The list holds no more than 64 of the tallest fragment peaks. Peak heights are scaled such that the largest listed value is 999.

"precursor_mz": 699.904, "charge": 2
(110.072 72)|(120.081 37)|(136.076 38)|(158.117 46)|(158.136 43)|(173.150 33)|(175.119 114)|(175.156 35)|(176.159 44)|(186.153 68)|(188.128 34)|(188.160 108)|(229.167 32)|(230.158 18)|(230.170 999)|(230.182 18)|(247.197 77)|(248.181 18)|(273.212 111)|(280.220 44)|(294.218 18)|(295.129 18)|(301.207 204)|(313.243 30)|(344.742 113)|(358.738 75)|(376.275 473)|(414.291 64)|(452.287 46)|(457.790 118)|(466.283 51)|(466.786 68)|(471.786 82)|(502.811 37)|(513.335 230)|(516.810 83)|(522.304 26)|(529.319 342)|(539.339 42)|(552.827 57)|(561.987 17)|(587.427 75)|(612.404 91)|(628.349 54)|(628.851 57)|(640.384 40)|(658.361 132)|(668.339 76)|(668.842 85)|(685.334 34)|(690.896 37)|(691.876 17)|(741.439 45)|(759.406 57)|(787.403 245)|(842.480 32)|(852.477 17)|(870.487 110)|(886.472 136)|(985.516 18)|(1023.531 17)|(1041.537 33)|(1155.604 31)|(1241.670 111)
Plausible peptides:
#1 [TMT6plex]-ALDEEVHK[TMT6plex] - almost certain
Modified residues: a TMT 6/10/11-plex tag on the N-terminus and a TMT 6/10/11-plex tag on K8 | Share of listed intensity explained: 59% | Bonds covered: 7 of 7 | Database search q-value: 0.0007 | Source protein: Glutamine--fructose-6-phosphate aminotransferase [isomerizing] 1 (Gfpt1, P47856) | Residues: 68-75 | Species: Mus musculus | Residues the ladder does not order: none
Peak assignments:
(110.072 72) imm H|(120.081 37) ?|(136.076 38) ?|(158.117 46) ?|(158.136 43) ?|(173.150 33) ?|(175.119 114) ?|(175.156 35) ?|(176.159 44) ?|(186.153 68) ?|(188.128 34) ?|(188.160 108) ?|(229.167 32) ?|(230.158 18) ?|(230.170 999) tag ion|(230.182 18) ?|(247.197 77) ?|(248.181 18) ?|(273.212 111) a1|(280.220 44) ?|(294.218 18) ?|(295.129 18) ?|(301.207 204) b1|(313.243 30) ?|(344.742 113) ?|(358.738 75) ?|(376.275 473) y1|(414.291 64) b2|(452.287 46) ?|(457.790 118) ?|(466.283 51) ?|(466.786 68) ?|(471.786 82) ?|(502.811 37) ?|(513.335 230) y2|(516.810 83) ?|(522.304 26) ?|(529.319 342) b3|(539.339 42) ?|(552.827 57) ?|(561.987 17) ?|(587.427 75) ?|(612.404 91) y3|(628.349 54) ?|(628.851 57) ?|(640.384 40) ?|(658.361 132) b4|(668.339 76) ?|(668.842 85) ?|(685.334 34) ?|(690.896 37) p-H2O^2|(691.876 17) ?|(741.439 45) y4|(759.406 57) a5|(787.403 245) b5|(842.480 32) ?|(852.477 17) y5-H2O|(870.487 110) y5|(886.472 136) b6|(985.516 18) y6|(1023.531 17) b7|(1041.537 33) ?|(1155.604 31) ?|(1241.670 111) ?

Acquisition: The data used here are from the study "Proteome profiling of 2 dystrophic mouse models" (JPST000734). The sample is from Mus musculus. Conditions of this sample: strain: C57BL/6 background; material: tibialis anterior muscle; health: mixed: healthy and Duchenne muscular dystrophy models; multiplexed genotypes: wild type, mdx, mdx52 (3 mice each); fraction: IEF fraction 59. The protease used was trypsin. Mass spectrometer: Q Exactive. Fragmentation method: HCD.